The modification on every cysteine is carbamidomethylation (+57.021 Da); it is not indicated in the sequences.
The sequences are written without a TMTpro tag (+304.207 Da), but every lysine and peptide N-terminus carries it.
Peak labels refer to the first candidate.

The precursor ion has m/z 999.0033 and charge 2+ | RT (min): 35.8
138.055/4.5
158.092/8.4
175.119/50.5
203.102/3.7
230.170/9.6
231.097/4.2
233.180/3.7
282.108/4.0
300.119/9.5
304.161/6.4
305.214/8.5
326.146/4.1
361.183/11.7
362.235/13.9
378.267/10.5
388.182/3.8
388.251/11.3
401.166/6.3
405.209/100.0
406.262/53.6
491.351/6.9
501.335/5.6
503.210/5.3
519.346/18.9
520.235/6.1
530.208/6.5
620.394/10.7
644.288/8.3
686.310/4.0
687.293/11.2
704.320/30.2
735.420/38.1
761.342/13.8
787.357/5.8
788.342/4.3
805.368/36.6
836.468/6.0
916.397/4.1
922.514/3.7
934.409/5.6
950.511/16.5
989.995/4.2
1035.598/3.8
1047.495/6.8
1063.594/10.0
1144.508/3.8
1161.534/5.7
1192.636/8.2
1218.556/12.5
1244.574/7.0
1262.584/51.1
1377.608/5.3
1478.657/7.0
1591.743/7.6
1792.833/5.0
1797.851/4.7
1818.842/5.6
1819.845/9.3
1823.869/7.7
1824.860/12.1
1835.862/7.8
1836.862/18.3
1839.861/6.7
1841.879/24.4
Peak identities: 175.12 y1 +R | 304.16 y2 +E | 405.21 y3 +T | 520.24 y4 +D | 704.32 y6 +PS | 805.37 y7 +T | 934.41 y8 +E | 1047.50 y9 +L | 1161.53 y10 +N | 1262.58 y11 +T | 1377.61 y12 +D | 1478.66 y13 +T | 1591.74 y14 +I | 406.26 b1 +T | 519.35 b2 +I | 620.39 b3 +T | 735.42 b4 +D | 836.47 b5 +T | 950.51 b6 +N | 1063.59 b7 +L | 1192.64 b8 +E | 158.09 y1-NH3 | 388.18 y3-NH3 | 503.21 y4-NH3 | 686.31 y6-H2O | 687.29 y6-NH3 | 787.36 y7-H2O | 788.34 y7-NH3 | 916.40 y8-H2O | 1144.51 y10-NH3 | 1244.57 y11-H2O | 501.34 b2-H2O | 378.27 a1 | 491.35 a2 | 922.51 a6 | 1035.60 a7 | 990.00 p-H2O++ | 203.10 internal ET-CO | 231.10 internal ET | 282.11 internal PSD-H2O | 300.12 internal PSD | 401.17 internal TPSD | 530.21 internal PSDTE | 305.21 whole tag
Peptide call: TITDTNLETPSDTER
Confidence: 0.99
Not ruled out: none found
Mods: only the fixed ones
Elemental formula: C76[13C]7H138N20[15N]2O34
Theoretical neutral mass: 1995.9921 Da
Error: -0.0 ppm
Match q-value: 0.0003
Precursor neutral mass: 1995.992 Da
Order taken from the database: P10-S11

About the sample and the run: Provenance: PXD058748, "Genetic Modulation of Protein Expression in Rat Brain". The sample under study is from Rattus norvegicus. The sample: material: whole brain. Proteins were subjected to digestion with trypsin. Mass spectrometer Orbitrap Fusion, fragmentation HCD.